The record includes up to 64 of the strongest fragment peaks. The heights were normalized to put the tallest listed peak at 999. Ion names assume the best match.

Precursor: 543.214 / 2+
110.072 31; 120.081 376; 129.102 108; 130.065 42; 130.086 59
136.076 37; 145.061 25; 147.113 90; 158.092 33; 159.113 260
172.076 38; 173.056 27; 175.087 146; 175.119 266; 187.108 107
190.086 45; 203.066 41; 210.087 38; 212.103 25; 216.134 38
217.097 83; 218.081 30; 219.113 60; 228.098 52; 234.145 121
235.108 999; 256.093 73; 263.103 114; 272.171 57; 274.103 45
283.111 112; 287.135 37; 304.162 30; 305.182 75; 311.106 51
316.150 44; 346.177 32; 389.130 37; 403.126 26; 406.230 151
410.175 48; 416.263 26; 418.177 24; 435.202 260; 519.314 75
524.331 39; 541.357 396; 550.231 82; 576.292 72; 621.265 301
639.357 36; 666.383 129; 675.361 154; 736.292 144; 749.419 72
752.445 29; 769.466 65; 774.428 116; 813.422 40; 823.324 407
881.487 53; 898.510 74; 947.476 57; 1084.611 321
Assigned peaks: y1 +R at 175.119; y2 +E at 304.162; y3 +M at 435.202; y4 +D at 550.231; y5 +A at 621.265; y6 +D at 736.292; y7 +S at 823.324; b2 +DF at 263.103; y1-NH3 at 158.092; y2-NH3 at 287.135; y3-NH3 at 418.177; a2 at 235.108; internal-SD at 203.066; internal-SDA-H2O at 256.093; internal-SDA at 274.103; internal-SDAD at 389.130; F immonium at 120.081
Peptide call: DFSDADMER (confidence 99%)
Molecular formula: C43H64N12O19S; Calculated monoisotopic mass: 1084.4131 Da; Explained intensity: 46%; Bonds covered: 7 of 8; Precursor neutral mass: 1084.413 Da

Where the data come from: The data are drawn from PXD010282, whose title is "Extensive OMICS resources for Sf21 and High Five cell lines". Species in the dataset: Spodoptera frugiperda and Trichoplusia ni. The digest was prepared with trypsin. Peaks come from MaxQuant's processed lists, in which most multiply charged fragments are given as 1+.